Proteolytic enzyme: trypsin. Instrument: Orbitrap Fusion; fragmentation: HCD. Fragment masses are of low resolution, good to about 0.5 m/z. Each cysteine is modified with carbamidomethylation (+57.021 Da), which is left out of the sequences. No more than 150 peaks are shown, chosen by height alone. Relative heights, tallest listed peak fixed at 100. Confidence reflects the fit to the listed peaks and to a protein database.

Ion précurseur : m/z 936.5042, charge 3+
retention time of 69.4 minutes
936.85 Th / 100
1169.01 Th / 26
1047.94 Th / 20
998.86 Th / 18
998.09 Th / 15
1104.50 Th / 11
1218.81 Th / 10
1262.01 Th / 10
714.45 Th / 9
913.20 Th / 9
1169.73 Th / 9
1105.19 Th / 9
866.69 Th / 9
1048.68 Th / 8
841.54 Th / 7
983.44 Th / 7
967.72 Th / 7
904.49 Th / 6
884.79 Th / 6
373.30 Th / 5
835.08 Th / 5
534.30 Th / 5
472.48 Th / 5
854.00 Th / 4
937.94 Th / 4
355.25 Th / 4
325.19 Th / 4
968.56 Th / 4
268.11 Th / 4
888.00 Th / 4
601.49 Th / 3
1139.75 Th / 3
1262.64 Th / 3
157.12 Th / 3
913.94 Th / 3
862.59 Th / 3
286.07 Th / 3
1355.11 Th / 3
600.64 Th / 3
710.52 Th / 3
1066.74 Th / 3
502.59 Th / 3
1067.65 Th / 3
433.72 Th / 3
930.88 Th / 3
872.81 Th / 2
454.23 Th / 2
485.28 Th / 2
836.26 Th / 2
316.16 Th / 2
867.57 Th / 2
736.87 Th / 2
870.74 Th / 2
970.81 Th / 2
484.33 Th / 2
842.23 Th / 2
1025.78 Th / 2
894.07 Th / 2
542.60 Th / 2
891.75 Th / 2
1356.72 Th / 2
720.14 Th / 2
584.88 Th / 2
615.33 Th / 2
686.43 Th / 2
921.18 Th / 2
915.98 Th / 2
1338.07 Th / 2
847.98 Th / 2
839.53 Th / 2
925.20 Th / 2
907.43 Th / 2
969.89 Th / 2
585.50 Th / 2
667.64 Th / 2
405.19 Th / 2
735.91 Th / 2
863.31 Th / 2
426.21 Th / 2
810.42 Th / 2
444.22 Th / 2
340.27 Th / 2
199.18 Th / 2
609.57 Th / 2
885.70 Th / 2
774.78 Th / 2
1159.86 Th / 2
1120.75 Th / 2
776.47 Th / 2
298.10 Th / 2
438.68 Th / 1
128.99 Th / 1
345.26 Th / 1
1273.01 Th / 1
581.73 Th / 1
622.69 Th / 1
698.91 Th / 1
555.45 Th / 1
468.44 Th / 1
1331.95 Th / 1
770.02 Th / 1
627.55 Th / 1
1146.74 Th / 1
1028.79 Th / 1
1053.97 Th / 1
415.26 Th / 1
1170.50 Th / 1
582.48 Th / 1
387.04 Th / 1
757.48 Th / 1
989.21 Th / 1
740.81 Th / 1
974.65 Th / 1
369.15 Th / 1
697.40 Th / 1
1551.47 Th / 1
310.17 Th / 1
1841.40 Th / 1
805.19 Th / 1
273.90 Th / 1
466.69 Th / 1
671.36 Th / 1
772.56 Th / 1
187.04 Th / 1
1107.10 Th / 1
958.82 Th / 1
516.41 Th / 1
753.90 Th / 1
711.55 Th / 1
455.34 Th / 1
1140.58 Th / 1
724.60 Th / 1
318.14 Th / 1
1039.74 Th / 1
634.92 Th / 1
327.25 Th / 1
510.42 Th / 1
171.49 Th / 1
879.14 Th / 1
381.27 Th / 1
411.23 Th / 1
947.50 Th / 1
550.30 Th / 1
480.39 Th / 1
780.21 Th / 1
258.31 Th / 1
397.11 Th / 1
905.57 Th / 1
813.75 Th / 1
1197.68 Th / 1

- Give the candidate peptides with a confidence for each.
  VGESVEIVGIRPTTTTTVTGVEMFRK [0.99]

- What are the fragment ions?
  157.12 [b2] | 258.31 [a3] | 355.25 [b4-H2O] | 373.30 [b4] | 454.23 [b5-H2O] | 455.34 [b5-H2O 13C] | 472.48 [b5] | 484.33 [y8 2+] | 601.49 [b6] | 710.52 [y5] | 711.55 [y5 13C] | 714.45 [b7] | 720.14 [b14 2+] | 736.87 [y20 3+] | 813.75 [b8] | 835.08 [y15 2+] | 862.59 [b17-H2O 2+] | 866.69 [y7] | 867.57 [y7 13C] | 870.74 [b9] | 884.79 [y24 3+] | 888.00 [b25 3+] | 913.20 [y16 2+] | 921.18 [b18 2+] | 930.88 [precursor-H2O 3+] | 967.72 [y8] | 968.56 [y8 13C] | 969.89 [y17 2+] | 998.09 [y18 2+] | 1047.94 [y19 2+] | 1048.68 [y9-H2O] | 1066.74 [y9] | 1104.50 [y20 2+] | 1105.19 [b22-H2O 2+] | 1139.75 [b11] | 1140.58 [b11 13C] | 1169.01 [y21 2+] | 1262.01 [y23 2+] | 1338.07 [b13] | 1355.11 [y25 2+]

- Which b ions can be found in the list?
  b2, b4, b5, b6, b7, b8, b9, b11, b13, b14, b18 and b25.

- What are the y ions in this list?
  y5, y7, y8, y9, y15, y16, y17, y18, y19, y20, y21, y23, y24 and y25.